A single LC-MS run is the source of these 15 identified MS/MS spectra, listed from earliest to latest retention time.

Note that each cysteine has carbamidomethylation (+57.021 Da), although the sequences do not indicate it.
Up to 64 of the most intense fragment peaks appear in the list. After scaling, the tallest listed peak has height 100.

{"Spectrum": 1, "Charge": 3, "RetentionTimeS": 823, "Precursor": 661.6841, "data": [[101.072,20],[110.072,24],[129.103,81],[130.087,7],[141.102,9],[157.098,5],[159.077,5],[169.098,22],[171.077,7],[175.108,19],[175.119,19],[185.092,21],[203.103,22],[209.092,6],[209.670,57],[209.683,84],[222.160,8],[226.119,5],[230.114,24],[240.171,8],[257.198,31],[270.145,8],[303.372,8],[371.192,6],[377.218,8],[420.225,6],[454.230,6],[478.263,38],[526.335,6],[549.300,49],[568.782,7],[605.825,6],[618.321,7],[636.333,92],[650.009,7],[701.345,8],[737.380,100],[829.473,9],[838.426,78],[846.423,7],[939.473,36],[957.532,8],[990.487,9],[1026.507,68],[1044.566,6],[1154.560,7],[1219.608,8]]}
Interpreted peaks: imm Q at 101.07, b2++ at 129.10, internal PA-CO at 141.10, internal SA at 159.08, internal PA at 169.10, internal TT-CO at 175.11, y1+ at 175.12, internal TT-H2O at 185.09, internal TT at 203.10, internal TQ at 230.11, b2-NH3+ at 240.17, b2+ at 257.20, internal PAT at 270.15, internal PATT at 371.19, y3+ at 377.22, y4+ at 478.26, b5+ at 526.34, y5+ at 549.30, y11-H2O++ at 568.78, y6-H2O+ at 618.32, y6+ at 636.33, y7+ at 737.38, b8+ at 829.47, y8+ at 838.43, y9+ at 939.47, b9+ at 957.53, y10+ at 1026.51, b10+ at 1044.57, y11+ at 1154.56
Candidate sequences:
- KKPATTTTQSTTTSATTTR (prob. 99%)
Modifications: none
Bonds covered: 12 of 18
Stretches of unproven order: P3-T5

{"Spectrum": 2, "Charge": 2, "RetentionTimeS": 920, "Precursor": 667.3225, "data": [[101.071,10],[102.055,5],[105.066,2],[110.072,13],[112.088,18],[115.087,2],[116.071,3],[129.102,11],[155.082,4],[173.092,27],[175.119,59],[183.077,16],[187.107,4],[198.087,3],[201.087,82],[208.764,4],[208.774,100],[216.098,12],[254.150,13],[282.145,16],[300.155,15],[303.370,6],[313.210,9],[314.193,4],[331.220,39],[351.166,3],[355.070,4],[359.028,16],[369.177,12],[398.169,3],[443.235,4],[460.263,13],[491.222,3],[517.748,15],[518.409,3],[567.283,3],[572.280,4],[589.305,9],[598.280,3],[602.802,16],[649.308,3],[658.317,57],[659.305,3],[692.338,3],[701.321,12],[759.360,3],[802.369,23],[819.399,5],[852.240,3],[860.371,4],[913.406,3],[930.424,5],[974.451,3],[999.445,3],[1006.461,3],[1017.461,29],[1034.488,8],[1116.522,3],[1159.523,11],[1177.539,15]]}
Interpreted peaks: imm Q at 101.07, a1+ at 102.06, imm R-NH3 at 112.09, a2+ at 173.09, y1+ at 175.12, b2-H2O+ at 183.08, internal VS at 187.11, internal SQ-H2O at 198.09, b2+ at 201.09, internal SQ at 216.10, b3-H2O+ at 282.15, b3+ at 300.16, y2-H2O+ at 313.21, y2-NH3+ at 314.19, y2+ at 331.22, y5-NH3++ at 351.17, b4-H2O+ at 369.18, y3-NH3+ at 443.24, y3+ at 460.26, y8++ at 517.75, y9++ at 567.28, y4-NH3+ at 572.28, y4+ at 589.31, b6-H2O+ at 598.28, y10++ at 602.80, p-H2O++ at 658.32, y5-NH3+ at 701.32, y6-NH3+ at 802.37, y6+ at 819.40, y7-NH3+ at 930.42, y8-NH3+ at 1017.46, y8+ at 1034.49, y9-NH3+ at 1116.52, b10+ at 1159.52
Candidate sequences:
- EAVSQTEEERR (prob. 99%)
Modifications: none
Bonds covered: 8 of 10
Organism: Macrostomum lignano
Stretches of unproven order: S4-Q5, T6-E7

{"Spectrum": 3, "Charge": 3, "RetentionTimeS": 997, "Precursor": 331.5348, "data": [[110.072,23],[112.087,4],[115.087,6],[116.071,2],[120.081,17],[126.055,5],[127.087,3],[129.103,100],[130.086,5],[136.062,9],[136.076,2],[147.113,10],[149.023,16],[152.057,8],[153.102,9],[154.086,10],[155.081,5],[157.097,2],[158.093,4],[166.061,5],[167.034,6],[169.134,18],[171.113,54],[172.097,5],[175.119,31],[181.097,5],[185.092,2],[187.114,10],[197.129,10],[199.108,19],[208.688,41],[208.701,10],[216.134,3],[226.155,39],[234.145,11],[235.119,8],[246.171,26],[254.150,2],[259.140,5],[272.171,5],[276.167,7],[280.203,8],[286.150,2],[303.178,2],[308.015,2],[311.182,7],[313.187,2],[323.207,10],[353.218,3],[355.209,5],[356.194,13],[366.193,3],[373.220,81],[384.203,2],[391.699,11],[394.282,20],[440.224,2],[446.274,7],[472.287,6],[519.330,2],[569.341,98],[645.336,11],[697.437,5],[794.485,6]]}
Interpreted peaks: imm R-NH3 at 112.09, y1-NH3+ at 158.09, internal PV-CO at 169.13, a2+ at 171.11, y1+ at 175.12, b2-H2O+ at 181.10, y3++ at 187.11, internal PV at 197.13, b2+ at 199.11, internal PK at 226.16, y2-NH3+ at 259.14, y2+ at 276.17, internal PPK at 323.21, y3-H2O+ at 355.21, y3-NH3+ at 356.19, y3+ at 373.22, y8++ at 446.27, y4+ at 472.29, internal PPKPV at 519.33, y5+ at 569.34, y6+ at 697.44, y7+ at 794.49
Candidate sequences:
- TPPKPVPTR (prob. 99%)
Modifications: none
Bonds covered: 8 of 8
Stretches of unproven order: none

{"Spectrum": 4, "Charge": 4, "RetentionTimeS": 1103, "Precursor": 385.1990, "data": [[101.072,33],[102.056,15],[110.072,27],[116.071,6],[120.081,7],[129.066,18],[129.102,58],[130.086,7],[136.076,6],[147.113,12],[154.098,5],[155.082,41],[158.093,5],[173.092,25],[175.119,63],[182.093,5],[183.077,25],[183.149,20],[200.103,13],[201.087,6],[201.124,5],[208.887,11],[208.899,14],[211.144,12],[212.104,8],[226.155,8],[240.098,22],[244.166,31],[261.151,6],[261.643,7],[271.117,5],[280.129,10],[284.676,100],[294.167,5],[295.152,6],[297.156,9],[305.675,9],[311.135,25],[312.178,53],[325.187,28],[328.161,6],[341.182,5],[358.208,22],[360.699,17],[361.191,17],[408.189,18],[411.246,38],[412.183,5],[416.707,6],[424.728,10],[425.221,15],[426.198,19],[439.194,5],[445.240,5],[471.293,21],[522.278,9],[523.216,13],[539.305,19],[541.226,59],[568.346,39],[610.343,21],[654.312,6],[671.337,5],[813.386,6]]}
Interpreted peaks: imm Q at 101.07, a1+ at 102.06, imm H at 110.07, y1-NH3+ at 158.09, y1+ at 175.12, y4-NH3++ at 261.64, b5-H2O++ at 271.12, y2-H2O+ at 294.17, y2-NH3+ at 295.15, b3-H2O+ at 297.16, y5++ at 305.68, y2+ at 312.18, internal QQA at 328.16, y6-NH3++ at 361.19, y3+ at 411.25, y7-NH3++ at 425.22, b4-H2O+ at 426.20, y4-NH3+ at 522.28, y4+ at 539.31, b5-H2O+ at 541.23, y5+ at 610.34, b6-H2O+ at 654.31
Candidate sequences:
- EGKEDLQQAQVHR (prob. 90%)
Modifications: none
Bonds covered: 5 of 12
Stretches of unproven order: E1-Q8

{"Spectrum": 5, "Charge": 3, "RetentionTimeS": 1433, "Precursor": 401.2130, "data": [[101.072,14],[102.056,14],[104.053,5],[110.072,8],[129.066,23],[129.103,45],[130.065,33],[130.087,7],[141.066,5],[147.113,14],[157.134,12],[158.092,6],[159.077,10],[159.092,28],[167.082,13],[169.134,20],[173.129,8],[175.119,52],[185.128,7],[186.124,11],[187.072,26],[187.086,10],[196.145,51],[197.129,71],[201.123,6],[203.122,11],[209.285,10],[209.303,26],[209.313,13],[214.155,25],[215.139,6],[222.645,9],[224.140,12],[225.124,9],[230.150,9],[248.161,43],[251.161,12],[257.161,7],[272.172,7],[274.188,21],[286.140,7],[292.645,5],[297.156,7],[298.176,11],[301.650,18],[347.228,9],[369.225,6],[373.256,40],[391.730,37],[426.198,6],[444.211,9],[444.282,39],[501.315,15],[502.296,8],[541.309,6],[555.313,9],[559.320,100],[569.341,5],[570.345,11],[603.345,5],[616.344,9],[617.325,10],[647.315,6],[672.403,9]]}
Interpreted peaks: imm Q at 101.07, imm E at 102.06, y1-H2O+ at 129.10, y1-NH3+ at 130.09, y1+ at 147.11, imm W at 159.09, b2+ at 186.12, y4++ at 222.65, y2-H2O+ at 230.15, y2+ at 248.16, b3-H2O+ at 297.16, y3+ at 347.23, b4-H2O+ at 426.20, b4+ at 444.21, y4+ at 444.28, y5-NH3+ at 555.31
Candidate sequences:
- GKEEWQPVTK (prob. 99%)
Modifications: none
Bonds covered: 6 of 9
Stretches of unproven order: G1-K2, W5-Q6

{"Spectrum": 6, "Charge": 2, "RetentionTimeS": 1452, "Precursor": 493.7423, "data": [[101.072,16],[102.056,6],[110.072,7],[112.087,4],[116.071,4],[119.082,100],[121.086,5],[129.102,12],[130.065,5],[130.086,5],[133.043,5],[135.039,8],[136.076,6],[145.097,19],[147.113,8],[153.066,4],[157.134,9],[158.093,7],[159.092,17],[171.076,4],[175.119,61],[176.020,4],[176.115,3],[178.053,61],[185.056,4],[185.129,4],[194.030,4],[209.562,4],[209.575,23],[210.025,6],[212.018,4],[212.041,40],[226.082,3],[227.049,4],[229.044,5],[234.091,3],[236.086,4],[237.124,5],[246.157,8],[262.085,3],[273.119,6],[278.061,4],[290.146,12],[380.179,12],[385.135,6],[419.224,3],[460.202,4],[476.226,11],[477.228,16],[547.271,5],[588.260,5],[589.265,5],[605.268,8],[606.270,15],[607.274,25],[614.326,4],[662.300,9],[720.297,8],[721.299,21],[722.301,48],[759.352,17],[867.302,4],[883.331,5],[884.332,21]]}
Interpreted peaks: imm E at 102.06, y1-H2O+ at 129.10, y1-NH3+ at 130.09, y1+ at 147.11, y7++ at 380.18, y5+ at 547.27, y6+ at 662.30, y7+ at 759.35
Candidate sequences:
- GGIPDGDVEK (prob. 90%)
Modifications: none
Bonds covered: 4 of 9
Stretches of unproven order: G1-I3, G6-E9

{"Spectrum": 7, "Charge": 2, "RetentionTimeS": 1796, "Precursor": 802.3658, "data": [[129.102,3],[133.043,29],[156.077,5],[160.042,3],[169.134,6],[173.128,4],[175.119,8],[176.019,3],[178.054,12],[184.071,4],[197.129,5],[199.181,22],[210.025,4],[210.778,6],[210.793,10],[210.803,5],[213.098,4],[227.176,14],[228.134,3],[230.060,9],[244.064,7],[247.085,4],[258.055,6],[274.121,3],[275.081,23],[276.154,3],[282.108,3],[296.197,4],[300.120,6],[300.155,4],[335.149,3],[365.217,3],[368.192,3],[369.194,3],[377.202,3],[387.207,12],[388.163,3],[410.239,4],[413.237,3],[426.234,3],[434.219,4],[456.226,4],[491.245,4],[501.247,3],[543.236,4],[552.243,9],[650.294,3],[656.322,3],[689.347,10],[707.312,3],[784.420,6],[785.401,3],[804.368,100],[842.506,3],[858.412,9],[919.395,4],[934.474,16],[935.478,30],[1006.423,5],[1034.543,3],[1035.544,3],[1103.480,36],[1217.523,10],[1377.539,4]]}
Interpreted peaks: imm C(cam) at 133.04, y1+ at 175.12, a2+ at 199.18, b2+ at 227.18, internal CN-CO at 247.09, internal LC at 274.12, internal CN at 275.08, internal PSD-H2O at 282.11, internal PSD at 300.12, y2+ at 335.15, b3-H2O+ at 369.19, b3+ at 387.21, internal LCN at 388.16, y3+ at 434.22, b4+ at 501.25, y10-H2O++ at 543.24, y10++ at 552.24, y5+ at 650.29, y6+ at 707.31, y7+ at 804.37, y8+ at 919.40, y9+ at 1006.42, y10+ at 1103.48, y11+ at 1217.52
Candidate sequences:
- LLCNPSDPGSEVCR (prob. 99%)
Modifications: only the fixed ones
Bonds covered: 11 of 13
Stretches of unproven order: S10-E11

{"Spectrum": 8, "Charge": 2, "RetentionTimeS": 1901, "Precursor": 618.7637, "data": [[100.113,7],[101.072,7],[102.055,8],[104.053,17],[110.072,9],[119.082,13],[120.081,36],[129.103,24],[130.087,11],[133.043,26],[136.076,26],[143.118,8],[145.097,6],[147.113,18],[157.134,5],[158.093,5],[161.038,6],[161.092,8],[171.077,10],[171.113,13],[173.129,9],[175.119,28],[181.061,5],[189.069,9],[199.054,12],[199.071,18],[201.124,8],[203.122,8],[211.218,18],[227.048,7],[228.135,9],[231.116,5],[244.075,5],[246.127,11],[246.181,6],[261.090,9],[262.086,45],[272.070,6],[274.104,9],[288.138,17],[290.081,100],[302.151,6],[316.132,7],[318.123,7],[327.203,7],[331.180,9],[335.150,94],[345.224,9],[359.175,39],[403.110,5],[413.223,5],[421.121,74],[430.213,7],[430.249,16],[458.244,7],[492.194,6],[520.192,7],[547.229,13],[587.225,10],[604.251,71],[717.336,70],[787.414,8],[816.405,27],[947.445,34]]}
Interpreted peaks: imm E at 102.06, imm M at 104.05, a1+ at 133.04, internal LG-CO at 143.12, y1-NH3+ at 158.09, internal LG at 171.11, y1+ at 175.12, internal MV-CO at 203.12, internal MV at 231.12, internal EM at 261.09, a2+ at 262.09, b2-H2O+ at 272.07, b2+ at 290.08, y2-NH3+ at 318.12, y2+ at 335.15, y6++ at 359.18, b3-H2O+ at 403.11, b3+ at 421.12, a4+ at 492.19, b4+ at 520.19, y4+ at 547.23, y5-NH3+ at 587.23, y5+ at 604.25, y6+ at 717.34, y7+ at 816.41, y8+ at 947.45
Candidate sequences:
- CEMVLGPDCR (prob. 99%)
Modifications: only the fixed ones
Bonds covered: 7 of 9
Stretches of unproven order: C1-E2, P7-D8

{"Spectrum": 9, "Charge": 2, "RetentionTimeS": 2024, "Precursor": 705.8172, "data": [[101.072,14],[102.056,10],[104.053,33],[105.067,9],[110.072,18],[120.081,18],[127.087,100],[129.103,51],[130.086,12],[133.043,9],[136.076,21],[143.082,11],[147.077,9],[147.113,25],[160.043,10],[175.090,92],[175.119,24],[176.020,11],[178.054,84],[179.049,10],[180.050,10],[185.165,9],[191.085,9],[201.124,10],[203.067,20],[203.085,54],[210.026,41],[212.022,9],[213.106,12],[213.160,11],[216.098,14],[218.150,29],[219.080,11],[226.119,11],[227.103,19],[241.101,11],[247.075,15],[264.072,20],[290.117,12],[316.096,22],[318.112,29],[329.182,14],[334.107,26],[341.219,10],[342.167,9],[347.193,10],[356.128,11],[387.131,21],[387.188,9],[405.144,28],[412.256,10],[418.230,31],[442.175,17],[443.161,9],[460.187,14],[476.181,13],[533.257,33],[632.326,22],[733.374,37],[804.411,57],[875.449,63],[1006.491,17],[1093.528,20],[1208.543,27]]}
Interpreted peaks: imm E at 102.06, imm M at 104.05, y1-H2O+ at 129.10, y1-NH3+ at 130.09, internal AA at 143.08, y1+ at 147.11, a2+ at 175.09, internal SM-CO at 191.09, y2-NH3+ at 201.12, internal DS at 203.07, b2+ at 203.09, y2+ at 218.15, internal SM at 219.08, internal MD at 247.08, a3+ at 290.12, internal MDS-H2O at 316.10, b3+ at 318.11, y3-H2O+ at 329.18, internal MDS at 334.11, y3+ at 347.19, b4-H2O+ at 387.13, internal ATVD at 387.19, b4+ at 405.14, y4+ at 418.23, y5+ at 533.26, y6+ at 632.33, y7+ at 733.37, y8+ at 804.41, y9+ at 875.45, y10+ at 1006.49, y11+ at 1093.53, y12+ at 1208.54
Candidate sequences:
- AMDSMAATVDAEAK (prob. 99%)
Modifications: none
Bonds covered: 12 of 13
Stretches of unproven order: A1-M2

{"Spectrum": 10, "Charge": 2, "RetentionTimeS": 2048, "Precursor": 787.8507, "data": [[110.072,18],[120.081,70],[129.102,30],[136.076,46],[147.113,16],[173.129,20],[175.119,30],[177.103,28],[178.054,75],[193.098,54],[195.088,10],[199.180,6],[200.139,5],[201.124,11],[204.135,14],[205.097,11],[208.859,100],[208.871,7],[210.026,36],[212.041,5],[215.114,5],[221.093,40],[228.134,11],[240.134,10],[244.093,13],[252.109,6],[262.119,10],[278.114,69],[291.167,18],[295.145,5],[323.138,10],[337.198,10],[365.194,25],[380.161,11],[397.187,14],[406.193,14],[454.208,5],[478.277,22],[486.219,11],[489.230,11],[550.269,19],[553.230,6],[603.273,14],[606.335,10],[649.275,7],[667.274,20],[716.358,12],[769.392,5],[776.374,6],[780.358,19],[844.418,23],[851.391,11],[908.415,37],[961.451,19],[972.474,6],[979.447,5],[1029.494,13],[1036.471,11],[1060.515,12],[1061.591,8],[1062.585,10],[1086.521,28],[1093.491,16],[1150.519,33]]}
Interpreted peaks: imm F at 120.08, y1-H2O+ at 129.10, imm Y at 136.08, y1+ at 147.11, internal GF-CO at 177.10, a2+ at 193.10, internal LN-CO at 200.14, y2+ at 204.14, internal GF at 205.10, b2+ at 221.09, internal LN at 228.13, internal GFG at 262.12, b3+ at 278.11, y3+ at 291.17, y4+ at 406.19, y5-CH4SO+ at 489.23, y5+ at 553.23, y6-CH4SO+ at 603.27, b8-H2O+ at 649.28, y7-CH4SO+ at 716.36, y7+ at 780.36, y9-CH4SO+ at 844.42, y8+ at 851.39, b11+ at 908.42, y10-H2O+ at 961.45, y11-CH4SO+ at 972.47, y10+ at 979.45, y12-CH4SO+ at 1029.49, y11+ at 1036.47, y13-CH4SO+ at 1086.52, y12+ at 1093.49, y13+ at 1150.52
Candidate sequences:
- GYGFGGGAGALNM[Oxidation]DSGK (prob. 99%)
Modifications: oxidation on M13
Bonds covered: 14 of 16
Organism: Macrostomum lignano
Stretches of unproven order: G1-Y2, A8-G9

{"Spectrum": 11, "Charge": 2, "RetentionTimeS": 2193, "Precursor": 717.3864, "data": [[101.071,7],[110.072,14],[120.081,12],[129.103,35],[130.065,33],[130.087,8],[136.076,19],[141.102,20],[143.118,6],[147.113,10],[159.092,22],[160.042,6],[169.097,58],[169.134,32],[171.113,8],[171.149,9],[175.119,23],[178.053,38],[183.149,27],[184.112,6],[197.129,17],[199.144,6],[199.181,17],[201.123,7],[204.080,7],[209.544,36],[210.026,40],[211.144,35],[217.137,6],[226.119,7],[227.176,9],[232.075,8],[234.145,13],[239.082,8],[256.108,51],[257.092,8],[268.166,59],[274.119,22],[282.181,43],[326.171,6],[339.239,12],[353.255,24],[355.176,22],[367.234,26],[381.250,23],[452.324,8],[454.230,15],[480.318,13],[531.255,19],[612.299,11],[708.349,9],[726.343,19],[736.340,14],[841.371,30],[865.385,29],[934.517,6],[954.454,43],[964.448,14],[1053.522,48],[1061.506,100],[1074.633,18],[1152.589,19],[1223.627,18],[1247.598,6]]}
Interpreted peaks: y1-H2O+ at 129.10, y1-NH3+ at 130.09, imm Y at 136.08, y1+ at 147.11, a2+ at 183.15, b2+ at 211.14, y2+ at 234.15, internal PAV at 268.17, b3+ at 282.18, a4+ at 353.26, internal PAVV at 367.23, b4+ at 381.25, a5+ at 452.32, y4+ at 454.23, b5+ at 480.32, y6+ at 612.30, y7+ at 726.34, y8+ at 841.37, y9+ at 954.45, y10+ at 1053.52, y11+ at 1152.59, y12+ at 1223.63
Candidate sequences:
- LPAVVIDNGTGYSK (prob. 99%)
Modifications: none
Bonds covered: 10 of 13
Stretches of unproven order: L1-P2, G9-T10, G11-Y12

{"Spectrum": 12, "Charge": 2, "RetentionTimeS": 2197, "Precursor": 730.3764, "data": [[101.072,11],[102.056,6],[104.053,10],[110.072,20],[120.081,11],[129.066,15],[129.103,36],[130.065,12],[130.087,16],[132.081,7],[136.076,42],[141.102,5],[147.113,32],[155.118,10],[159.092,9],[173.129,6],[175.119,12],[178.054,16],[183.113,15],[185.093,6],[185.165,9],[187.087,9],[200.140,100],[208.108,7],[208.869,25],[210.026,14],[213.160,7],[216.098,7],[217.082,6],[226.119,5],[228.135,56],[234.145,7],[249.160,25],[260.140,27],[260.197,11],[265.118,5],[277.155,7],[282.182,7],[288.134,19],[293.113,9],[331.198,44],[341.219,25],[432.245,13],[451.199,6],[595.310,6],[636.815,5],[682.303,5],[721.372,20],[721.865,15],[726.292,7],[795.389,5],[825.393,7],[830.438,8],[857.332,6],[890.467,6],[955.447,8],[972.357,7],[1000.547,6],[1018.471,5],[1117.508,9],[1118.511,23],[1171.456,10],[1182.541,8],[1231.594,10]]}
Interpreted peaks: a1+ at 101.07, imm E at 102.06, imm M at 104.05, y1-H2O+ at 129.10, y1-NH3+ at 130.09, y1+ at 147.11, b2-H2O+ at 208.11, b2+ at 226.12, y2+ at 260.20, b6-NH3+ at 682.30, p-H2O++ at 721.37, p-NH3++ at 721.87, b7-NH3+ at 795.39, y7+ at 890.47, y8-H2O+ at 1000.55, b10-H2O+ at 1182.54
Candidate sequences:
- QPTDKELQEMLK (prob. 90%)
Modifications: none
Bonds covered: 4 of 11
Stretches of unproven order: Q1-P2, T3-K5, E6-M10

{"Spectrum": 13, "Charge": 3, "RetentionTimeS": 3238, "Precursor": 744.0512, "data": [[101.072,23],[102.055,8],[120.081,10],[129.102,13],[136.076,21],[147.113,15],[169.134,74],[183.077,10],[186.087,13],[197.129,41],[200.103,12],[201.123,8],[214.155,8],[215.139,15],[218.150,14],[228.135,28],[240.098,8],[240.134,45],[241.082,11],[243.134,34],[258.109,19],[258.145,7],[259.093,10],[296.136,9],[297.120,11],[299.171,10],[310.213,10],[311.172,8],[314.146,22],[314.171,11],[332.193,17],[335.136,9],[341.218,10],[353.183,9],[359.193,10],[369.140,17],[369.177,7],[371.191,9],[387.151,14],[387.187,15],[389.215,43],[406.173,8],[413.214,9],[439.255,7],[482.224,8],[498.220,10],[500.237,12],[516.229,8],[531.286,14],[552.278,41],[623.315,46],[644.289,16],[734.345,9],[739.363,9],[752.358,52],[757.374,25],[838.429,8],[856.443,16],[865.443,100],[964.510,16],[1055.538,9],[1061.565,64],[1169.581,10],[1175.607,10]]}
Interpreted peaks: imm Q at 101.07, imm E at 102.06, y1-H2O+ at 129.10, imm Y at 136.08, y1+ at 147.11, internal PV-CO at 169.13, internal AN at 186.09, internal PV at 197.13, internal QA at 200.10, y2-NH3+ at 201.12, internal LE-CO at 215.14, y2+ at 218.15, internal VQ at 228.14, internal EQ-H2O at 240.10, b3-H2O+ at 240.13, internal EE-H2O at 241.08, internal LE at 243.13, internal EQ at 258.11, b3+ at 258.15, internal EE at 259.09, internal VQA at 299.17, internal PVL at 310.21, internal NPV at 311.17, internal QAN at 314.15, internal LEA at 314.17, y3+ at 332.19, internal YGN at 335.14, internal QIV at 341.22, internal EQI-H2O at 353.18, a4+ at 359.19, internal EEQ-H2O at 369.14, b4-H2O+ at 369.18, internal EQI at 371.19, internal EEQ at 387.15, b4+ at 387.19, y4+ at 389.22, internal AYGN at 406.17, internal VQAN at 413.21, internal PVLE at 439.26, b5-H2O+ at 498.22, internal LEEQ at 500.24, b5+ at 516.23, y10++ at 531.29, y5+ at 552.28, y6+ at 623.32, b6+ at 644.29, y7-H2O+ at 734.35, b7-H2O+ at 739.36, y7+ at 752.36, b7+ at 757.37, b8-H2O+ at 838.43, b8+ at 856.44, y8+ at 865.44, y9+ at 964.51, b10+ at 1055.54, y10+ at 1061.57, b11+ at 1169.58, y11+ at 1175.61
Candidate sequences:
- GSLEEQIVQANPVLEAYGNAK (prob. 99%)
Modifications: none
Bonds covered: 17 of 20
Stretches of unproven order: G1-L3, Q9-A10

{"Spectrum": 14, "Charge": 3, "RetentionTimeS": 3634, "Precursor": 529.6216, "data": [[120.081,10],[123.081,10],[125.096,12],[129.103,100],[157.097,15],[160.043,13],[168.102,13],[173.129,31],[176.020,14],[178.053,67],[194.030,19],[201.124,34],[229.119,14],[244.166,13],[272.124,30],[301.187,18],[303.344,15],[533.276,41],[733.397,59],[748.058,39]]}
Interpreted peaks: a2+ at 129.10, b2+ at 157.10, internal SI-CO at 173.13, internal SI at 201.12, internal DI at 229.12, y2+ at 244.17, b3+ at 272.12, y3+ at 301.19, y5+ at 533.28, y7+ at 733.40
Candidate sequences:
- GVDILADAVSITMGPK (prob. 90%)
Modifications: none
Bonds covered: 6 of 15
Stretches of unproven order: G1-V2, I4-V9, S10-I11, T12-M13, P15-K16

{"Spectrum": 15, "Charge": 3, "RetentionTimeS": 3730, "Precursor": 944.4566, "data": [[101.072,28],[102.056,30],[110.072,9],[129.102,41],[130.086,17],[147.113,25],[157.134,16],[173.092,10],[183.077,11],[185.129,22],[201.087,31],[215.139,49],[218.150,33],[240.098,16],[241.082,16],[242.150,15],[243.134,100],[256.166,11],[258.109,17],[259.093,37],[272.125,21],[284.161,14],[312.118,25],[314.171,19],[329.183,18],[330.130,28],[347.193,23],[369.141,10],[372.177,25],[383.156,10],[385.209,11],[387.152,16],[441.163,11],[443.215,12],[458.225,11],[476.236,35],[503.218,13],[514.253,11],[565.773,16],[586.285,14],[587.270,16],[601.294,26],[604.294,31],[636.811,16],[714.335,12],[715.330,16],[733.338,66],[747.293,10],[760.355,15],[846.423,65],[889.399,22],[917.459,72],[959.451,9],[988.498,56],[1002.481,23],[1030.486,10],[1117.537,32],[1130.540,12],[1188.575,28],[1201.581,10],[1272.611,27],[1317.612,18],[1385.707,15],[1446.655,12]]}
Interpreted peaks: imm Q at 101.07, imm E at 102.06, y1-H2O+ at 129.10, y1-NH3+ at 130.09, y1+ at 147.11, internal AL-CO at 157.13, internal EA-CO at 173.09, internal EA-H2O at 183.08, internal AL at 185.13, internal EA at 201.09, a2+ at 215.14, y2+ at 218.15, internal EQ-H2O at 240.10, internal EE-H2O at 241.08, internal LQ at 242.15, b2+ at 243.13, internal AAL at 256.17, internal EQ at 258.11, internal EE at 259.09, internal AEA at 272.13, internal EEA-H2O at 312.12, internal ALE at 314.17, y3-H2O+ at 329.18, internal EEA at 330.13, y3+ at 347.19, internal EQE-H2O at 369.14, internal EEL at 372.18, internal AALE at 385.21, internal EQE at 387.15, internal ALEE at 443.22, y4-H2O+ at 458.23, y4+ at 476.24, b4+ at 503.22, b9++ at 565.77, y5-H2O+ at 586.29, y5-NH3+ at 587.27, b10++ at 601.29, y5+ at 604.29, b11++ at 636.81, y6-H2O+ at 715.33, y6+ at 733.34, b6+ at 760.36, y7+ at 846.42, b7+ at 889.40, y8+ at 917.46, y9+ at 988.50, b8+ at 1002.48, y10+ at 1117.54, b9+ at 1130.54, y11+ at 1188.58, b10+ at 1201.58, b11+ at 1272.61, y12+ at 1317.61, b12+ at 1385.71, y13+ at 1446.66
Candidate sequences:
- LEMEKEELQAALEEAEAALEQEEAK (prob. 99%)
Modifications: none
Bonds covered: 21 of 24
Stretches of unproven order: L1-E2, M3-E4, K5-E6

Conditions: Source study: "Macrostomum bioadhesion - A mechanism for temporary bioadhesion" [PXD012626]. Material from Macrostomum lignano was analysed. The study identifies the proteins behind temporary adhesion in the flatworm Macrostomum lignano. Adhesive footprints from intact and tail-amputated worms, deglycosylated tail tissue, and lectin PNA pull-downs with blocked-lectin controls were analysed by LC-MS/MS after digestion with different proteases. Footprint, tail tissue or PNA pull-down proteins reduced (DTT), alkylated (iodoacetamide), digested with trypsin, chymotrypsin, V8, LysC or LysN, ZipTip C18 cleanup; nano-HPLC C18 column coupled to Q Exactive. Sample details: strain: DV1; material: tail tissue; extract: deglycosylated. Proteolysis was carried out with trypsin. The mass spectrometer used was Q Exactive, with HCD as the fragmentation method.